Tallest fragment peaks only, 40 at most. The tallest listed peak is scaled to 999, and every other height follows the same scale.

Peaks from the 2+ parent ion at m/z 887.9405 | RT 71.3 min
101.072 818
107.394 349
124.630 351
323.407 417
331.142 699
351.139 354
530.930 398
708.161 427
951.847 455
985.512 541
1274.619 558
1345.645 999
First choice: MAQVATGMGSNQITFGR[Label:13C(6)]
Match confidence: good
Modified residues: a heavy SILAC label on R17
Chemical formula: C67[13C]6H121N23O24S2
Precursor mass error: +3.8 ppm
Intensity explained: 57%
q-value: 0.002
Source protein: Epsin-2 (EPN2, O95208)
Location: 154-170
Protein's organism: Homo sapiens
Observed mass: 1773.866 Da
Order taken from the database: M1-Q3, T6-M8, G9-R17
Fragment ions: y13+ at 1345.645 | Q immonium at 101.072 | b3+ at 331.142 | y12+ at 1274.619 | y9+ at 985.512

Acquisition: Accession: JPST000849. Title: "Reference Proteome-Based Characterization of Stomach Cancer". Material from Homo sapiens was analysed. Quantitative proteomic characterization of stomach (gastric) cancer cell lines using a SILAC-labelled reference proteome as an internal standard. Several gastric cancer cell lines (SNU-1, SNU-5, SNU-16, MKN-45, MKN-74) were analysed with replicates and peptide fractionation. Sample details: strain: SNU-1; material: cells; health: stomach cancer; fraction: fraction 7. Protein digestion was performed with trypsin. For these measurements the instrument was Q Exactive and fragmentation was done by HCD.